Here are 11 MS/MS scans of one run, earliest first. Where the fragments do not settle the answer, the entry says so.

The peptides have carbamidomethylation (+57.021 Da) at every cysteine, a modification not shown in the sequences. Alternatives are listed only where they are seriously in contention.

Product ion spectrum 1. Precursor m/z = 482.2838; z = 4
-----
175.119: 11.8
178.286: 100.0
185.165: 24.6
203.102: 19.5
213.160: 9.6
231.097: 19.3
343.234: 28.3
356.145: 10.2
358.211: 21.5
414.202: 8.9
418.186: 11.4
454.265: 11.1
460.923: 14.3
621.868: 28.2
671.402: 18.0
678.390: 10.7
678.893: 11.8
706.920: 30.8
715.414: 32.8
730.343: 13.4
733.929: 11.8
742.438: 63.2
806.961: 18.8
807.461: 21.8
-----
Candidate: VLTEAAVAGKRDELRGLK 90%
Theoretical neutral mass: 1925.1058 Da; Mass error: +0.1 ppm; Matched intensity: 41%; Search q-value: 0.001; Organism: Escherichia coli
Ion assignments:
* 742.44 = y14^2
* 706.92 = y13^2
* 621.87 = y11^2
* 185.17 = a2
* 807.46 = y15^2 13C
* 806.96 = y15^2
* 671.40 = y12^2
* 733.93 = y14-NH3^2
* 213.16 = b2

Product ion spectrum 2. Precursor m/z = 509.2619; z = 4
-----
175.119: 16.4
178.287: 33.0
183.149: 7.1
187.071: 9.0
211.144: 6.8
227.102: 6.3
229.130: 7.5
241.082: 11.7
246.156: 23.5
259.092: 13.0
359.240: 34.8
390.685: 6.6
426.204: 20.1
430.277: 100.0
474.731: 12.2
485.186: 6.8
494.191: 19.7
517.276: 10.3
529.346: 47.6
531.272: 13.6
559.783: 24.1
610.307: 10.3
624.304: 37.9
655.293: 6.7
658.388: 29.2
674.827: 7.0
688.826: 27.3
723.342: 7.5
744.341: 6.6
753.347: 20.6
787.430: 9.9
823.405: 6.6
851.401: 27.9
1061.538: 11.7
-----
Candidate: AGKEEAHGAPLGEEEVALAR 99%
Theoretical neutral mass: 2033.0178 Da; Mass error: +0.3 ppm; Matched intensity: 85%; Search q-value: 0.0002; Organism: Escherichia coli
Ion assignments:
* 430.28 = y4
* 529.35 = y5
* 624.30 = b13^2
* 359.24 = y3
* 658.39 = y6
* 851.40 = b9
* 688.83 = b14^2
* 559.78 = b12^2
* 246.16 = y2
* 753.35 = b15^2
* 426.20 = b9^2
* 175.12 = y1
* 531.27 = b11^2
* 259.09 = EE internal
* 474.73 = b10^2
* 1061.54 = b11
* 241.08 = EE-H2O internal
* 787.43 = y7
* 187.07 = GE internal
* 723.34 = b7
* 229.13 = y2-NH3
* 183.15 = PL-CO internal
* 211.14 = PL internal
* 655.29 = PLGEEE internal
* 823.41 = a9
* 390.69 = b8^2
* 744.34 = b15-H2O^2

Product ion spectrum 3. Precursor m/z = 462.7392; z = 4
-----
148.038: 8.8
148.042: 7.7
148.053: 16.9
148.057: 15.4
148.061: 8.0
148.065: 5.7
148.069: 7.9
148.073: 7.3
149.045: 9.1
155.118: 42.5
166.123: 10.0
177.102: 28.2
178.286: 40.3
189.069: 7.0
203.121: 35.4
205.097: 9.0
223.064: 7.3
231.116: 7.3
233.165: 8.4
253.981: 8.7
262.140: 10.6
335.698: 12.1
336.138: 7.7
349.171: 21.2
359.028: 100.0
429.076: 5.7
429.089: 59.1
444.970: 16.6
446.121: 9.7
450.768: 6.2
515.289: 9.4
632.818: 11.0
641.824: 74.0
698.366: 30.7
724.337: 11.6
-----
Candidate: VMGFIGGTSDRPAPISDK 60%
Ion assignments:
* 641.82 = y13-H2O^2
* 203.12 = a2
* 698.37 = y14-H2O^2
* 349.17 = y3
* 262.14 = y2
* 336.14 = MGF internal
* 231.12 = b2

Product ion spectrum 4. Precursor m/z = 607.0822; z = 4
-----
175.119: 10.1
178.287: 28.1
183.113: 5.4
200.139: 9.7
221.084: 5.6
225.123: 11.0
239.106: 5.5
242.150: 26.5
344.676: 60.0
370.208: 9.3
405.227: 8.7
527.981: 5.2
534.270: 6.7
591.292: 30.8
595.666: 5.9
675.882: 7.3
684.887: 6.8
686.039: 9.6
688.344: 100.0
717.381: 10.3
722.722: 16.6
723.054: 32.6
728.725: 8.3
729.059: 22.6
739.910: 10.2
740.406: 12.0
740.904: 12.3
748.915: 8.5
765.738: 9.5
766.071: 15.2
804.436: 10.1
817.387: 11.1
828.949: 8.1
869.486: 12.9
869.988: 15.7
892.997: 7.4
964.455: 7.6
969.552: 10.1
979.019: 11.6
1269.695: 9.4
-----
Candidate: LQQVGDKPRPKTLFEPGEMVR 99%
Theoretical neutral mass: 2424.2947 Da; Mass error: +2.0 ppm; Matched intensity: 59%; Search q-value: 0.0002; Organism: Escherichia coli
Ion assignments:
* 688.34 = y6
* 344.68 = y6^2
* 591.29 = y5
* 242.15 = b2
* 869.99 = b15^2 13C
* 869.49 = b15^2
* 979.02 = y17^2
* 817.39 = y7
* 225.12 = b2-NH3
* 175.12 = y1
* 686.04 = y18^3
* 370.21 = b3
* 405.23 = y3
* 728.73 = y19^3
* 828.95 = y14^2
* 964.46 = y8
* 893.00 = y15^2
* 534.27 = y4
* 595.67 = y15^3

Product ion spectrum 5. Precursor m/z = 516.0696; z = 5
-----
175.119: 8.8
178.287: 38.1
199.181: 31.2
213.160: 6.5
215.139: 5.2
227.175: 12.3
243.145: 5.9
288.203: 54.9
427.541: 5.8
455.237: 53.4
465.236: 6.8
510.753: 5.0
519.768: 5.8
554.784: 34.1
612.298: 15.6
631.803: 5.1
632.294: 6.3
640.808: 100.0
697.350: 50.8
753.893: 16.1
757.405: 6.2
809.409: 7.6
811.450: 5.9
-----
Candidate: ILNKPMNMQLLGDAQPHTGGERR 90%
Theoretical neutral mass: 2575.3111 Da; Mass error: +0.2 ppm; Matched intensity: 76%; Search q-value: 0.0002; Organism: Escherichia coli
Ion assignments:
* 640.81 = y12^2
* 455.24 = y8^2
* 697.35 = y13^2
* 554.78 = y10^2
* 199.18 = a2
* 753.89 = y14^2
* 612.30 = y11^2
* 227.18 = b2
* 175.12 = y1
* 809.41 = y15-NH3^2
* 465.24 = y13^3
* 632.29 = y12-NH3^2
* 243.15 = NK internal
* 811.45 = b7
* 427.54 = y12^3
* 631.80 = y12-H2O^2
* 510.75 = y9-NH3^2

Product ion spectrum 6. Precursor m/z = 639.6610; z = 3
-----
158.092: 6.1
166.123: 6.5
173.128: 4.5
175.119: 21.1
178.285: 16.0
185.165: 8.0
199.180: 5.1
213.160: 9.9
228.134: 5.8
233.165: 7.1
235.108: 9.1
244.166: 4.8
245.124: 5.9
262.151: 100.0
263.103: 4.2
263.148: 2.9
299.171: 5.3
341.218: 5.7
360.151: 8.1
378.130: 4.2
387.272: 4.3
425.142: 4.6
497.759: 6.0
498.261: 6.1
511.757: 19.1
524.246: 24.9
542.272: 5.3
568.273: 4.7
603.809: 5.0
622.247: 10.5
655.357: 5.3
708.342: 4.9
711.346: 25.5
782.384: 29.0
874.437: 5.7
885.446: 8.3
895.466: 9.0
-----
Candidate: GISHFITEHIAPFYER 90%
Theoretical neutral mass: 1915.9581 Da; Mass error: +1.6 ppm; Matched intensity: 31%; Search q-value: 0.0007; Organism: Escherichia coli
Ion assignments:
* 782.38 = y6
* 711.35 = y5
* 175.12 = y1
* 511.76 = b9^2
* 895.47 = y7
* 885.45 = b8
* 158.09 = y1-NH3
* 542.27 = b5
* 655.36 = b6

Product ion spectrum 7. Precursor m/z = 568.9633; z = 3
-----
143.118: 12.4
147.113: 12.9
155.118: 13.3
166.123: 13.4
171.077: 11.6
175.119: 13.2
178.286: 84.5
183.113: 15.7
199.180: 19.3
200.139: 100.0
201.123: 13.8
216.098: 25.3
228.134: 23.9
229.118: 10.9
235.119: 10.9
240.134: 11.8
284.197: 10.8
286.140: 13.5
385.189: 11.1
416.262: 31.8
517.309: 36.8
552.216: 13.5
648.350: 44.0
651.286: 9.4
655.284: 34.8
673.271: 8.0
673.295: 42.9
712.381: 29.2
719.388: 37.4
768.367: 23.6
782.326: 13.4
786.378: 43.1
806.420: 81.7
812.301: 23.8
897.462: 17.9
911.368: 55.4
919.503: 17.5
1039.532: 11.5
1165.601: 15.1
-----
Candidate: HFTDATLLSAMTGIAR 99%
Theoretical neutral mass: 1703.8665 Da; Mass error: +0.9 ppm; Matched intensity: 43%; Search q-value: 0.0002; Organism: Escherichia coli
Ion assignments:
* 806.42 = y8
* 648.35 = y6
* 786.38 = b7
* 673.30 = b6
* 719.39 = y7
* 517.31 = y5
* 655.28 = b6-H2O
* 416.26 = y4
* 768.37 = b7-H2O
* 919.50 = y9
* 183.11 = LS-H2O internal
* 201.12 = LS internal
* 175.12 = y1

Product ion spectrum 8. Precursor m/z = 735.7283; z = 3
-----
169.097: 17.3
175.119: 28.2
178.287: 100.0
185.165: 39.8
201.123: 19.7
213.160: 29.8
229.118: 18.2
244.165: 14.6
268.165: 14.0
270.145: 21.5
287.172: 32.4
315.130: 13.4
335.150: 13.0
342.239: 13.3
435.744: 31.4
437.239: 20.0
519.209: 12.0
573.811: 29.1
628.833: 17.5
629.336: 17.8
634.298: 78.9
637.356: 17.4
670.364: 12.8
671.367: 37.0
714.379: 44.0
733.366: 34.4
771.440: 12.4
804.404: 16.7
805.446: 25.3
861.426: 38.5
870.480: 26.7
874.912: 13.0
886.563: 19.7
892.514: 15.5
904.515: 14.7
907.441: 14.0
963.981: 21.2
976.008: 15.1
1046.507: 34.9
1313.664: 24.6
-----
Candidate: AALPPEISLPAVGQGAVGIECR 90%
Theoretical neutral mass: 2204.1623 Da; Mass error: +0.3 ppm; Matched intensity: 33%; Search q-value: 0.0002; Organism: Escherichia coli
Ion assignments:
* 634.30 = y5
* 861.43 = y8
* 1046.51 = y10
* 733.37 = y6
* 175.12 = y1
* 1313.66 = y13
* 437.24 = LPPE internal
* 637.36 = PPEISL internal
* 804.40 = y7
* 892.51 = b9
* 268.17 = PAV internal
* 335.15 = y2

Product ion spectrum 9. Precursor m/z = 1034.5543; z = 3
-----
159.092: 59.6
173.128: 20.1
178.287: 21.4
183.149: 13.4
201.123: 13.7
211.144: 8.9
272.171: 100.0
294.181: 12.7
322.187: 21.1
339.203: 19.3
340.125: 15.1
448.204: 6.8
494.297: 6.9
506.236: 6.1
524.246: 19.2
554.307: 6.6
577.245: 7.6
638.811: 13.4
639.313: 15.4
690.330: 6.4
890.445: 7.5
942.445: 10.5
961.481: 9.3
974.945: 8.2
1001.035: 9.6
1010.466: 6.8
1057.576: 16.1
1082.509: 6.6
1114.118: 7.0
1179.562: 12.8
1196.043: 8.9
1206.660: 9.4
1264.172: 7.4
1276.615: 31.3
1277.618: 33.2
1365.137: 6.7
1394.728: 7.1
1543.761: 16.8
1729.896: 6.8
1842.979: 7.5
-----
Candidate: TVINFDNAIIAAGSRPIQLPFIPHEDPR 90%
Theoretical neutral mass: 3100.6458 Da; Mass error: -1.5 ppm; Matched intensity: 34%; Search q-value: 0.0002; Organism: Escherichia coli
Ion assignments:
* 272.17 = y2
* 173.13 = a2
* 339.20 = PIQ internal
* 1057.58 = y19^2
* 201.12 = b2
* 1001.04 = y18^2
* 1206.66 = y22^2
* 1264.17 = y23^2
* 1394.73 = y25^2
* 1114.12 = y20^2

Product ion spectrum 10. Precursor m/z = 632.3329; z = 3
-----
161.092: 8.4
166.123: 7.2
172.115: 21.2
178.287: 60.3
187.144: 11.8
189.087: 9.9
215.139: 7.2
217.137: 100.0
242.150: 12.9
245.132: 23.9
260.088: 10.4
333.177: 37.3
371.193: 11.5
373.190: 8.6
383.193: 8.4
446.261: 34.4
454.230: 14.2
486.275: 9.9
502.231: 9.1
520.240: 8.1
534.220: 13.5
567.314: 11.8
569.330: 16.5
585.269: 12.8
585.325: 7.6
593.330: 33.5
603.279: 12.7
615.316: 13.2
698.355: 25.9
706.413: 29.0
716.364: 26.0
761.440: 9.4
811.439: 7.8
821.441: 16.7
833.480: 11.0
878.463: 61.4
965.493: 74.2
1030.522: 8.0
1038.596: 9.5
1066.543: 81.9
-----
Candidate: MIAGLETITSGDLFIGEK 99%
Theoretical neutral mass: 1893.9758 Da; Mass error: +0.6 ppm; Matched intensity: 73%; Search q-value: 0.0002; Organism: Escherichia coli
Ion assignments:
* 217.14 = a2
* 1066.54 = y10
* 965.49 = y9
* 878.46 = y8
* 333.18 = y3
* 446.26 = y4
* 593.33 = y5
* 706.41 = y6
* 716.36 = b7
* 698.36 = b7-H2O
* 245.13 = b2
* 821.44 = y7
* 615.32 = b6
* 242.15 = IAG internal
* 187.14 = TI-CO internal
* 371.19 = AGLE internal
* 260.09 = SGD internal
* 189.09 = TS internal
* 486.28 = b5
* 373.19 = b4
* 161.09 = TS-CO internal
* 811.44 = b8-H2O
* 215.14 = TI internal

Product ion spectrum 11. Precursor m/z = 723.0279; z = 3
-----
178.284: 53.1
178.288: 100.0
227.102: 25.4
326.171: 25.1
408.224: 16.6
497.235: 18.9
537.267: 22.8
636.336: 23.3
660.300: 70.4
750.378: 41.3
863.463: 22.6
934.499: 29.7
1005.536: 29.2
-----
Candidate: [Gln->pyro-Glu]-QITGNYYPELAALNVENFK 99%
Theoretical neutral mass: 2166.0633 Da; Mass error: -0.7 ppm; Matched intensity: 68%; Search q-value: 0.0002; Organism: Escherichia coli
Ion assignments:
* 660.30 = b6
* 750.38 = y6
* 934.50 = y8
* 1005.54 = y9
* 227.10 = PE internal
* 326.17 = b3
* 636.34 = y5
* 537.27 = y4
* 863.46 = y7
* 497.24 = b5
* 408.22 = y3

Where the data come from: This sample is of Escherichia coli origin. The study develops and validates false-discovery-rate estimation for protein-protein interactions identified by crosslinking mass spectrometry in E. coli. In this dataset, complexes affinity-purified from E. coli K12 strains with endogenously SPA-tagged RpoB, NusG or YacL were crosslinked with the photoactivatable crosslinker sulfo-SDA. Crosslinked peptides were separated by size exclusion and acquired per fraction in duplicate injections to map the binding site of YacL on RNA polymerase. Anti-FLAG pulldown with TEV elution; sulfo-SDA crosslinking (50-1000 µM) with UV stimulation at 365 nm; LysC/trypsin digestion; Superdex peptide SEC fractionation; nanoLC on 50 cm EASY-Spray C18; Orbitrap Fusion Lumos DDA with HCD; xiSEARCH. Protease: trypsin. Source instrument: Orbitrap Fusion Lumos.